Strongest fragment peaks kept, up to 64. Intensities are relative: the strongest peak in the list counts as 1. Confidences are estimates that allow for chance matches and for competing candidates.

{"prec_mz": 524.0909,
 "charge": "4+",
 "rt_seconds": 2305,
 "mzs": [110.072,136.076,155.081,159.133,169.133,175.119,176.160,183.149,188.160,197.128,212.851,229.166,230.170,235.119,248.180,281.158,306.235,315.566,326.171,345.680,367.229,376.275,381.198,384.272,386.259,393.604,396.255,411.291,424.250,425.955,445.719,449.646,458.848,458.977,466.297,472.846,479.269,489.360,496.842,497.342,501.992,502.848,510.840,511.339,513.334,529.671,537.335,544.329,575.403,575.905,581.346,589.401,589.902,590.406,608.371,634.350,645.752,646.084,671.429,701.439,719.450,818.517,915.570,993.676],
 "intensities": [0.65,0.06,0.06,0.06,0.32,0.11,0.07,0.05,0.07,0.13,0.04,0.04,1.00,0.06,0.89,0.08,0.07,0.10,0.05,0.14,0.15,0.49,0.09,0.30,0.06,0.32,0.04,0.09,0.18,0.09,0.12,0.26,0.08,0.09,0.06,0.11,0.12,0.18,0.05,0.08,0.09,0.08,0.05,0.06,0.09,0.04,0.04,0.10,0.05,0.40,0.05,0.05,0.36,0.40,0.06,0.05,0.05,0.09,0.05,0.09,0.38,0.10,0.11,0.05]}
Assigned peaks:
mz,ion
376.275,y1
489.360,y2
590.406,y3
719.450,y4
818.517,y5
915.570,y6
472.846,b2^2
315.566,b2^3
589.902,b4^2
393.604,b4^3
425.955,b5^3
458.977,b6^3
501.992,b7^3
701.439,y4-H2O
326.171,int(PVE)
110.072,Imm-H
230.170,whole tag
Match: [TMT6plex]-K[TMT6plex]K[TMT6plex]PHPVETLK[TMT6plex] (99%)
PTMs: a TMT 6/10/11-plex tag on the N-terminus, a TMT 6/10/11-plex tag on K1, a TMT 6/10/11-plex tag on K2 and a TMT 6/10/11-plex tag on K10
Calculated mass: 2092.3544 Da
Matched intensity: 47%
Protein: Titin (TTN, A0A5F5PKC5)
Protein positions: 7262-7271
Protein's organism: Equus caballus
Precursor neutral mass: 2092.334 Da

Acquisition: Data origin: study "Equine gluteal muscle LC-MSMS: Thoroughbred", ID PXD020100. This one is from Equus caballus. Sample conditions: strain: Thoroughbred; material: gluteus medius muscle; mixed groups: 5 RER-susceptible and 5 control horses in one TMT11 multiplex. For digestion, trypsin was used. Recorded on Q Exactive HF.